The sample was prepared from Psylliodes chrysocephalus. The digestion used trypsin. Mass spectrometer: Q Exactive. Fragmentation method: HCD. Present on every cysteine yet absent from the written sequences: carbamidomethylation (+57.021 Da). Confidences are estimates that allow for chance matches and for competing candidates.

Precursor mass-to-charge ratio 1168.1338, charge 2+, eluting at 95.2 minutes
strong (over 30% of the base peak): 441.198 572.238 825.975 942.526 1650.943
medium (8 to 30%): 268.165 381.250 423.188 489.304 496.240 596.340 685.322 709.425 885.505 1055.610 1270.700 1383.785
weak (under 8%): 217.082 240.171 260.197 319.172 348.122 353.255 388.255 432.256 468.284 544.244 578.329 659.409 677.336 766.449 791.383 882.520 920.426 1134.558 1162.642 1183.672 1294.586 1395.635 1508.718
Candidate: [Gln->pyro-Glu]-QITDMLPGILSQLGPEGITQLK (very high, 99%)
Theoretical neutral mass: 2334.2505 Da | Backbone bonds with an ion: 13 of 21 | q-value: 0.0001 | Protein match: Transcription factor BTF3 (PSYICH_LOCUS15410, A0A9P0GMB0) | Position in protein: 93-114 | Species: Psylliodes chrysocephalus
Peak identities:
217.082 int. TD
260.197 y2
268.165 int. LPG
348.122 int. TDM
381.250 int. LPGI
388.255 y3
423.188 b4-H2O
441.198 b4
468.284 int. PGILS
489.304 y4
544.244 a5
572.238 b5
596.340 int. PGILSQ
659.409 y6
685.322 b6
825.975 y16^2
882.520 y17^2
885.505 y8
942.526 y9
1055.610 y10
1183.672 y11
1270.700 y12
1383.785 y13
1650.943 y16